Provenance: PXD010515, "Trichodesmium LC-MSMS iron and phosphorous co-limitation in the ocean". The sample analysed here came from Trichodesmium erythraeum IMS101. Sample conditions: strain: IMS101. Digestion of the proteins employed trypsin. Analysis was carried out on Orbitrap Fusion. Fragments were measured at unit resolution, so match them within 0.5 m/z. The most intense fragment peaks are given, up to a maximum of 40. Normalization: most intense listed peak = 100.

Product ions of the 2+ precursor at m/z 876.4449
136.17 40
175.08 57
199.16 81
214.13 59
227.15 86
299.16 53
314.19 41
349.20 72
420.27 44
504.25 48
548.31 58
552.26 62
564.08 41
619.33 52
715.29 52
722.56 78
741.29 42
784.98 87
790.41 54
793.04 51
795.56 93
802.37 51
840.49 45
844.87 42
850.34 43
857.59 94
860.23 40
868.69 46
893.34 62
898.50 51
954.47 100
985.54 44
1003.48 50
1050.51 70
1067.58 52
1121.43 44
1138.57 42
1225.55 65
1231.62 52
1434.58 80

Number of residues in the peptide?
Peptide length = 16 residues.

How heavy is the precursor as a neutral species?
Taking the proton mass 1.00728 off the m/z and then multiplying by 2 gives 1750.875 Da.

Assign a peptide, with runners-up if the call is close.
ILANDSALNYEQATTK
Conf.: 0.99

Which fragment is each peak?
Y immonium = 136.17, a2 = 199.16, b2 = 227.15, y3 = 349.20, y4 = 420.27, y5 = 548.31, y7 = 840.49, y8 = 954.47, y9 = 1067.58, y10 = 1138.57, y11 = 1225.55

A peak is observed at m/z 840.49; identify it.
Identity of m/z 840.49: y7 - the last 7 residues (YEQATTK), charge 1+.

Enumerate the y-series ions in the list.
y3, y4, y5, y7, y8, y9, y10 and y11.

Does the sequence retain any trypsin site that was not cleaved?
No, none.

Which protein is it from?
Uncharacterized protein (Tery_1979, Q113U4), residues 657 to 672.